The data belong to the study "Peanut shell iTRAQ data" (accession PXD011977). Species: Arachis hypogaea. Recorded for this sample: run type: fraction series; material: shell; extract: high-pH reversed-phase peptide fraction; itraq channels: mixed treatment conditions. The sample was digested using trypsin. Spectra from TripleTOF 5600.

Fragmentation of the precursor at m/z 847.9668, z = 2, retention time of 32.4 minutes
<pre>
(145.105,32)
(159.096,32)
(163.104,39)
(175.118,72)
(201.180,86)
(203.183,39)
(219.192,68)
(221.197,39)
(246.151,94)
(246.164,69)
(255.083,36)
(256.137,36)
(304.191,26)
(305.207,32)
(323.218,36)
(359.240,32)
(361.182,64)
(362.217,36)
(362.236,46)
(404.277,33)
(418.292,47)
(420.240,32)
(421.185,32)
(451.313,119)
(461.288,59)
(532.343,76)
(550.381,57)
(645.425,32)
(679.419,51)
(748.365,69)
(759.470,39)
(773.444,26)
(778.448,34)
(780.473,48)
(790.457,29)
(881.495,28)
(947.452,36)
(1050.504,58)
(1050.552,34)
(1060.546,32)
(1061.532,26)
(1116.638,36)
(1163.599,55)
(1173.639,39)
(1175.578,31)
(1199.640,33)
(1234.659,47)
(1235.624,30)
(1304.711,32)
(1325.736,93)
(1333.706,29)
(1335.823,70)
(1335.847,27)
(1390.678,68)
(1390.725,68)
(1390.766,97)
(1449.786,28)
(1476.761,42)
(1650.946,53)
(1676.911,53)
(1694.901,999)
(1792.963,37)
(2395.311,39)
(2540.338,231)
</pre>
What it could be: {"(itraq8)-GVAINFVTLDDAR": 0.90}
Modified residues: an iTRAQ 8-plex tag on the N-terminus; Elemental formula: C68[13C]7H123N20[15N]O23; Calculated monoisotopic mass: 1693.9306 Da; Mass error: -6.8 ppm; Share of listed intensity explained: 13%; Bond coverage: 8 of 12; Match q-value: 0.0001; Neutral mass: 1693.919 Da; Order not shown by the fragments: F6-D10
Matched peaks: 175.118 -> y1+, 361.182 -> y3+, 1050.504 -> y9+, 1163.599 -> y10+, 1234.659 -> y11+, 1333.706 -> y12+, 362.236 -> b1+, 532.343 -> b3+, 645.425 -> b4+, 759.470 -> b5+, 1449.786 -> b11+